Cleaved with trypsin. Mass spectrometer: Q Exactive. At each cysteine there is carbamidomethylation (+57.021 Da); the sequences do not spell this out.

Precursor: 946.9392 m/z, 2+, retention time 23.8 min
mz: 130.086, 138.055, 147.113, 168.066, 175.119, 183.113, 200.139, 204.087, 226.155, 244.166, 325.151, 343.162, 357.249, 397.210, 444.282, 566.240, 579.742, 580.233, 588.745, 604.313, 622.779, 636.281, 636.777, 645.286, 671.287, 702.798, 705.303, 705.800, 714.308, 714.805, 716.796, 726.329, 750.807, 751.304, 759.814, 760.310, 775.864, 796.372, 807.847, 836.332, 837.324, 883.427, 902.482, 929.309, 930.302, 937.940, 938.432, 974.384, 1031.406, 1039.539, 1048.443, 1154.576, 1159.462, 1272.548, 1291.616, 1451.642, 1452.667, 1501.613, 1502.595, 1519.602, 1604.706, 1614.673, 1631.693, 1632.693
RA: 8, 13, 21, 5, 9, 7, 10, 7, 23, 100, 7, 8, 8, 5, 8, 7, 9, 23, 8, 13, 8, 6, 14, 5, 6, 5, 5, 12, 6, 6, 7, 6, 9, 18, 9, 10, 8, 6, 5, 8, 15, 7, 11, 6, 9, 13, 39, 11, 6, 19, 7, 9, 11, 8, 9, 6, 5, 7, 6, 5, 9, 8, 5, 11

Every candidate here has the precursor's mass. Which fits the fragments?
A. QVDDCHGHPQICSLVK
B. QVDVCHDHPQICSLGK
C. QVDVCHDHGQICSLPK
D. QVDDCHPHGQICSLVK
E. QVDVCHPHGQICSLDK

C; QVDVCHDHGQICSLPK. Matched b and y ions: 3 for A, 9 for B, 16 for C, 3 for D and 7 for E.

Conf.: 0.99
Annotation: 147.11 [y1], 244.17 [y2], 357.25 [y3], 444.28 [y4], 604.31 [y5], 902.48 [y8], 1039.54 [y9], 1154.58 [y10], 1291.62 [y11], 1451.64 [y12], 726.33 [y12++], 775.86 [y13++], 343.16 [b3], 1048.44 [b9], 588.75 [b10++], 645.29 [b11++], 130.09 [y1-NH3], 226.16 [y2-H2O], 325.15 [b3-H2O], 836.33 [b7-H2O], 837.32 [b7-NH3], 974.38 [b8-NH3], 1031.41 [b9-NH3], 1159.46 [b10-NH3], 579.74 [b10-H2O++], 580.23 [b10-NH3++], 1272.55 [b11-NH3], 636.28 [b11-H2O++], 636.78 [b11-NH3++], 716.80 [b12-NH3++], 1519.60 [b13-NH3], 759.81 [b13-H2O++], 760.31 [b13-NH3++], 1631.69 [b14-H2O], 1632.69 [b14-NH3], 200.14 [a2], 937.94 [precursor-H2O++], 938.43 [precursor-NH3++]